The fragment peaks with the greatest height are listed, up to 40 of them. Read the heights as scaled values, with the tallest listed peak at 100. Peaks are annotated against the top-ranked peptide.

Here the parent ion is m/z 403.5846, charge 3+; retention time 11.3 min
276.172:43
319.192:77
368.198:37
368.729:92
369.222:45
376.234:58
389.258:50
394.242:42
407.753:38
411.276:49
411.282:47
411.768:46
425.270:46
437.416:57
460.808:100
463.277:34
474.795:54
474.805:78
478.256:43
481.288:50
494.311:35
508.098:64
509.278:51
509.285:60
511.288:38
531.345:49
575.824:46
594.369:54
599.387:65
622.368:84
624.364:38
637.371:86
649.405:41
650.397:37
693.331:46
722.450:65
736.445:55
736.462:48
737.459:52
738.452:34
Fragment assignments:
- b7++, 368.729
- b9++, 474.805
- b6, 599.387
- b7, 736.445
- b10++, 531.345
- b8++, 425.270
Likeliest peptide: VKAKTAHIVLE - fairly confident
Modifications: none
Theoretical neutral mass: 1207.7289 Da
Precursor mass error: +2.6 ppm
Bonds covered: 5 of 10
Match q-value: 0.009
Protein: Carbamoyl-phosphate synthase [ammonia], mitochondrial (Cps1, Q8C196)
Location: 41-51
Protein's organism: Mus musculus
Residues the ladder does not order: V1-A6

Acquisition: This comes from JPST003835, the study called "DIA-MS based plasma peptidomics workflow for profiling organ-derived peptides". Sample: Mus musculus. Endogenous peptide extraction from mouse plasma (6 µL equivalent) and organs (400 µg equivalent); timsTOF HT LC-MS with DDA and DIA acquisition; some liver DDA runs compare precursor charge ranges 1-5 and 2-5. Experimental condition: material: liver; extract: endogenous peptide extract. Keep in mind that nobody digested this sample with a protease before measuring it. Data acquired on timsTOF HT.